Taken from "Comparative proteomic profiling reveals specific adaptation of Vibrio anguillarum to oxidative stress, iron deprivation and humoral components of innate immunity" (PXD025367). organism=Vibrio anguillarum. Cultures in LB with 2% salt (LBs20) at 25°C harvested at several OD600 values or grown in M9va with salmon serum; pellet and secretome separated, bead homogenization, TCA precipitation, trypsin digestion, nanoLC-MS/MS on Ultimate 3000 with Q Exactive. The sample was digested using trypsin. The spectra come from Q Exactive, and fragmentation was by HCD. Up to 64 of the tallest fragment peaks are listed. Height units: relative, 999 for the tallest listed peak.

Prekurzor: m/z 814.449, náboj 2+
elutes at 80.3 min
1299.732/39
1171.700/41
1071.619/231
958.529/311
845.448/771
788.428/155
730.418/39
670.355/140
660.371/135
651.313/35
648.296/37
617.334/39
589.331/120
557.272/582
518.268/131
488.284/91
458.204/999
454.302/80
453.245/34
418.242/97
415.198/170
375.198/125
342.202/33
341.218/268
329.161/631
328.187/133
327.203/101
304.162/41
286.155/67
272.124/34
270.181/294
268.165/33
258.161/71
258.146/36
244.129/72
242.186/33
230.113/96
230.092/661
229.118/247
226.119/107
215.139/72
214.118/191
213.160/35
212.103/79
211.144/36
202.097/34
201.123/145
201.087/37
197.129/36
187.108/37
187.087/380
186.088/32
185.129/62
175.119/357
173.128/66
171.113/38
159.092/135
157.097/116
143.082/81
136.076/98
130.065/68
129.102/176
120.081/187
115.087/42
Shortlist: {"(+43.01)-WVEVLLGQATLAER": "probable, 90%"}
Modifications: carbamylation on the N-terminus; Theoretical neutral mass: 1626.8730 Da; Matched intensity: 66%; Protein match: Chaperone protein HtpG (htpG, A0AAW4BCD6); Residues: 601-614; Protein's organism: Vibrio anguillarum; Residues the ladder does not order: none
Peak labels: 159.092 = imm(W); 171.113 = int(LG); 175.119 = y1; 185.129 = int(LA); 186.088 = int(GQ); 197.129 = int(TL-H2O); 201.087 = int(AE); 201.123 = int(VE-CO); 202.097 = a1; 213.160 = int(VL); 215.139 = int(TL); 229.118 = int(VE); 230.092 = b1; 286.155 = y2-H2O; 304.162 = y2; 328.187 = int(VEV); 329.161 = b2; 342.202 = int(EVL); 375.198 = y3; 458.204 = b3; 488.284 = y4; 557.272 = b4; 589.331 = y5; 660.371 = y6; 670.355 = b5; 788.428 = y7; 845.448 = y8; 958.529 = y9; 1071.619 = y10; 1299.732 = y12